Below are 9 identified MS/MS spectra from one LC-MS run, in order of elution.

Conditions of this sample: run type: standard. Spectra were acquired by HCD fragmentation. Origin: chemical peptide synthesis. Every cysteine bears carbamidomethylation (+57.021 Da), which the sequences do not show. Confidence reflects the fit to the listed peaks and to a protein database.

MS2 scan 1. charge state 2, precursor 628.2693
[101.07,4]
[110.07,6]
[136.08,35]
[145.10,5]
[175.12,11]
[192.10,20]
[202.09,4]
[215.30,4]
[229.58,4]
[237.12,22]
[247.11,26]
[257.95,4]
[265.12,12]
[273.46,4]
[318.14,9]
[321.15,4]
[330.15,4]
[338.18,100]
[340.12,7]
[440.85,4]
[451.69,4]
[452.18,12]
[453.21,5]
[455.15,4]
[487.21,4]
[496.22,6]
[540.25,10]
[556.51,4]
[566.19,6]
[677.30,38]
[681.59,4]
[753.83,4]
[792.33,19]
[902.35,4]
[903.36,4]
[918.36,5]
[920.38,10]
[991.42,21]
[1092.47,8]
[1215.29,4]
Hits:
  YTAQDHSDYR: 0.99
Peak labels:
101.07,immonium Q
110.07,immonium H
136.08,immonium Y
175.12,y1
237.12,a2
247.11,b2-H2O
265.12,b2
318.14,b3-H2O
321.15,y2-NH3
330.15,y5-H2O 2+
338.18,y2
340.12,int(DHS)
451.69,y7-H2O 2+
452.18,y7-NH3 2+
453.21,y3
455.15,int(DHSD)
487.21,y8-H2O 2+
496.22,y8 2+
540.25,y4
677.30,y5
792.33,y6
903.36,y7-NH3
918.36,b8
920.38,y7
991.42,y8
1092.47,y9

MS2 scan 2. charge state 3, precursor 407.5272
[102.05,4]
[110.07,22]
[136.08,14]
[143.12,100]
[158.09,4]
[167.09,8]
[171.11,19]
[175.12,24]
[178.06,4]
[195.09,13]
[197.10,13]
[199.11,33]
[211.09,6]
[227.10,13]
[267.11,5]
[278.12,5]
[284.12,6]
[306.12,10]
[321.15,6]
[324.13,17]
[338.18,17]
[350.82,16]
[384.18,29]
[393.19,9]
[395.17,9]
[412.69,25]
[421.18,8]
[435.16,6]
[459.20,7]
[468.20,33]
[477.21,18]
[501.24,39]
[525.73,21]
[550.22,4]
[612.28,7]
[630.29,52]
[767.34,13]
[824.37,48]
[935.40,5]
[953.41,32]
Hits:
  AVPEGHEYYR: 0.99
Peak labels:
102.05,immonium E
110.07,immonium H
136.08,immonium Y
143.12,a2
158.09,y1-NH3
167.09,int(GH-CO)
171.11,b2
175.12,y1
195.09,int(GH)
199.11,int(PE-CO)
227.10,int(PE)
267.11,int(HE)
284.12,int(PEG)
306.12,int(EGH-H2O)
321.15,y2-NH3
324.13,int(EGH)
338.18,y2
350.82,y8 3+
384.18,y5 2+
412.69,y6 2+
421.18,int(PEGH)
468.20,y7-H2O 2+
477.21,y7 2+
501.24,y3
525.73,y8 2+
550.22,int(PEGHE)
612.28,y4-H2O
630.29,y4
767.34,y5
824.37,y6
935.40,y7-H2O
953.41,y7

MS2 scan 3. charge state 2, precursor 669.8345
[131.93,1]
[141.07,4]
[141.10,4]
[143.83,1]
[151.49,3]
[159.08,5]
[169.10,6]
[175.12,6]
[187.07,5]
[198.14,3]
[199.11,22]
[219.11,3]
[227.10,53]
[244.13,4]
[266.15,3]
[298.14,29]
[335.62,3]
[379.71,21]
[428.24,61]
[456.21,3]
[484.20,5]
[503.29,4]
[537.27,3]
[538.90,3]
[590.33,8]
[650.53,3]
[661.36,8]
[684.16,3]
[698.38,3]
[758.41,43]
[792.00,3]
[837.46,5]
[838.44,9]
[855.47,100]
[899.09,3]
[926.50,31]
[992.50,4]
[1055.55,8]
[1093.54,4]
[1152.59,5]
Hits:
  GEPEAPPASGLASR: 0.99
Peak labels:
141.10,int(AP-CO)
159.08,a2
169.10,int(AP)
175.12,y1
187.07,b2
199.11,int(EP-CO)
227.10,int(EP)
266.15,int(APP)
298.14,int(PEA)
379.71,y8 2+
428.24,y9 2+
456.21,a5
484.20,b5
503.29,y5
590.33,y6
661.36,y7
758.41,y8
837.46,y9-H2O
838.44,y9-NH3
855.47,y9
926.50,y10
1055.55,y11
1152.59,y12

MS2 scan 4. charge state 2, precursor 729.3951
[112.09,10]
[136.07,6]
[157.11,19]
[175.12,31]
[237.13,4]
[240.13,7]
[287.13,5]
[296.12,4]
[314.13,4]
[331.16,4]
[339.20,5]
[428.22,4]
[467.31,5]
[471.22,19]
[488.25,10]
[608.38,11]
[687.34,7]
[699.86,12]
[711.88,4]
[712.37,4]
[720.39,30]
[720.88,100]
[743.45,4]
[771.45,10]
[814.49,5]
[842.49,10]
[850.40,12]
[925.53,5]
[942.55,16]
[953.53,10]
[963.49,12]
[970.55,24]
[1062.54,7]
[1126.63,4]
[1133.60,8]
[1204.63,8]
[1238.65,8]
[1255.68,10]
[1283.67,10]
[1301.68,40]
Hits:
  RPAAVLYAQPSER: 0.99
Peak labels:
112.09,immonium R-NH3
136.07,immonium Y
157.11,y1-H2O
175.12,y1
237.13,b2-NH3
240.13,int(PAA)
287.13,y2-NH3
296.12,int(PSE-H2O)
314.13,int(PSE)
339.20,int(PAAV)
471.22,y4-NH3
488.25,y4
608.38,b6
687.34,y6
720.39,parent-H2O 2+
720.88,parent-NH3 2+
771.45,b7
842.49,b8
850.40,y7
942.55,a9
953.53,b9-NH3
963.49,y8
970.55,b9
1133.60,y10
1204.63,y11
1255.68,a12
1283.67,b12
1301.68,y12

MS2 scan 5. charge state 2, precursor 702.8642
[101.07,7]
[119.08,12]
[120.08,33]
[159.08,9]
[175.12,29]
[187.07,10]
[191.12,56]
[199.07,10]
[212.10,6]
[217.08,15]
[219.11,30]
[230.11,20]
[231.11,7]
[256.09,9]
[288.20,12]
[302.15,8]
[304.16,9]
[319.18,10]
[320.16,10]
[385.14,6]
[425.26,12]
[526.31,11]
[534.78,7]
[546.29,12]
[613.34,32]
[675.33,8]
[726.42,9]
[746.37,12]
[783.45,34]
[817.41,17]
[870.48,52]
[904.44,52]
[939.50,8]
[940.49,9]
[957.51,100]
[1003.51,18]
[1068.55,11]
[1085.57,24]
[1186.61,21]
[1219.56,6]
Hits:
  AFTQSSGLSTHLR: 0.99
Peak labels:
101.07,immonium Q
120.08,immonium F
175.12,y1
191.12,a2
212.10,int(TQ-H2O)
219.11,b2
230.11,int(TQ)
288.20,y2
302.15,b3-H2O
320.16,b3
425.26,y3
526.31,y4
534.78,y10-NH3 2+
613.34,y5
726.42,y6
783.45,y7
870.48,y8
939.50,y9-H2O
957.51,y9
1068.55,y10-NH3
1085.57,y10
1186.61,y11

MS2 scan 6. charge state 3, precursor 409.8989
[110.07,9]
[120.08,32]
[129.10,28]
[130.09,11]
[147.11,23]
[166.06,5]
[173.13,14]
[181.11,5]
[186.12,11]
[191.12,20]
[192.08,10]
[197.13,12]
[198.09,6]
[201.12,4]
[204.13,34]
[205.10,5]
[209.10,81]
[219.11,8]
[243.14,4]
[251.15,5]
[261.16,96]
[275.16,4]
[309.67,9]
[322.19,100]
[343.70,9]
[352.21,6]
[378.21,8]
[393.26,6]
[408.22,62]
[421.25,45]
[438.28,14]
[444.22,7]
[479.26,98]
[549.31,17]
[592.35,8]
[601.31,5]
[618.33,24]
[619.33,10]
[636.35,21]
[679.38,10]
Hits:
  AHIVQSIAFGGK: 0.99
Peak labels:
110.07,immonium H
120.08,immonium F
129.10,y1-H2O
130.09,y1-NH3
147.11,y1
173.13,int(SI-CO)
181.11,a2
186.12,y2-H2O
191.12,int(AF-CO)
201.12,int(SI)
204.13,y2
205.10,int(FG)
209.10,b2
219.11,int(AF)
243.14,y3-H2O
251.15,int(HI)
261.16,y3
275.16,b5 2+
309.67,b6-H2O 2+
322.19,b3
393.26,a4
408.22,y4
421.25,b4
479.26,y5
549.31,b5
592.35,y6
618.33,b6-H2O
636.35,b6
679.38,y7

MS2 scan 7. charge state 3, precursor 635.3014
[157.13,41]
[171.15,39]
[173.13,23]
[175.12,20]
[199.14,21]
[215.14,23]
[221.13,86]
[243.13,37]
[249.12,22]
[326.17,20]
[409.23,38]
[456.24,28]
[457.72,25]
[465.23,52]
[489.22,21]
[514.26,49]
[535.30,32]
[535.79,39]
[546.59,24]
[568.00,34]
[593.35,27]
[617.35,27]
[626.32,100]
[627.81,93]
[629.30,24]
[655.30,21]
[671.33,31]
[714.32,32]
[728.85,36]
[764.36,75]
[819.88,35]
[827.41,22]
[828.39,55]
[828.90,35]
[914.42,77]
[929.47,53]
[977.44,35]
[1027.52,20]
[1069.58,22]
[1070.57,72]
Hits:
  TFQADSPLDPATHGGAYR: 0.90
Peak labels:
175.12,y1
221.13,a2
249.12,b2
326.17,int(PLD)
465.23,y9 2+
627.81,y12 2+
629.30,parent-H2O 3+
671.33,y13 2+
728.85,y14 2+
764.36,y15 2+
819.88,y16-NH3 2+
828.39,y16 2+
929.47,y9

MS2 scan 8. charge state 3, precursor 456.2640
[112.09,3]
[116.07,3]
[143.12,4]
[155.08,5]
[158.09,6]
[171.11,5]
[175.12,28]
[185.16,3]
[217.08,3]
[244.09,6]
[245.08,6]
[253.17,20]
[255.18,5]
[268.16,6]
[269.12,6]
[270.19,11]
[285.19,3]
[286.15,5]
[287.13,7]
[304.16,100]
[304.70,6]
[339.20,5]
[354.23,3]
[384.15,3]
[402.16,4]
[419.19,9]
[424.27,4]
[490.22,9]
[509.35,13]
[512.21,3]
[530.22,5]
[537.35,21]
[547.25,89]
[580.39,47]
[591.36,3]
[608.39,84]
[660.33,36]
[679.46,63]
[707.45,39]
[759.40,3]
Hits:
  LRPGLAVLGADER: 0.99
Peak labels:
112.09,immonium R-NH3
143.12,int(GL-CO)
155.08,int(PG)
158.09,y1-NH3
171.11,int(GL)
175.12,y1
217.08,int(DE-CO)
244.09,int(GAD)
245.08,int(DE)
253.17,b2-NH3
268.16,int(PGL)
270.19,b2
286.15,y2-H2O
287.13,y2-NH3
304.16,y2
304.70,b6 2+
339.20,int(PGLA)
354.23,b7 2+
402.16,y3-NH3
419.19,y3
424.27,b4
490.22,y4
509.35,a5
530.22,y5-NH3
537.35,b5
547.25,y5
580.39,a6
591.36,b6-NH3
608.39,b6
660.33,y6
679.46,a7
707.45,b7
759.40,y7

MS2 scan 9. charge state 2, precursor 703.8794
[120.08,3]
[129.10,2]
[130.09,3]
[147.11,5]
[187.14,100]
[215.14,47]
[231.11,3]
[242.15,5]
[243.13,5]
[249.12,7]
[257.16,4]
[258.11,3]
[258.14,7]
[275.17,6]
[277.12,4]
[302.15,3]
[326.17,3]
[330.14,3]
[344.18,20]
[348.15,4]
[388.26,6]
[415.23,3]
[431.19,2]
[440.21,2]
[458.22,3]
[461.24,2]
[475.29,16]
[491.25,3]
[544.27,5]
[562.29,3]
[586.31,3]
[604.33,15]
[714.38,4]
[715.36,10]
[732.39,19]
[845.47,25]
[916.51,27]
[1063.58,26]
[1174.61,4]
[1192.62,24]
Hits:
  TLEFALQESLQK: 0.99
Peak labels:
120.08,immonium F
129.10,y1-H2O
130.09,y1-NH3
147.11,y1
187.14,a2
215.14,b2
242.15,int(LQ)
243.13,int(LE)
249.12,int(EF-CO)
257.16,y2-H2O
258.11,int(QE)
258.14,y2-NH3
275.17,y2
277.12,int(EF)
326.17,b3-H2O
330.14,int(EFA-H2O)
344.18,b3
348.15,int(EFA)
388.26,y3
461.24,int(LEFA)
475.29,y4
491.25,b4
544.27,b5-H2O
562.29,b5
604.33,y5
714.38,y6-H2O
715.36,y6-NH3
732.39,y6
845.47,y7
916.51,y8
1063.58,y9
1174.61,y10-H2O
1192.62,y10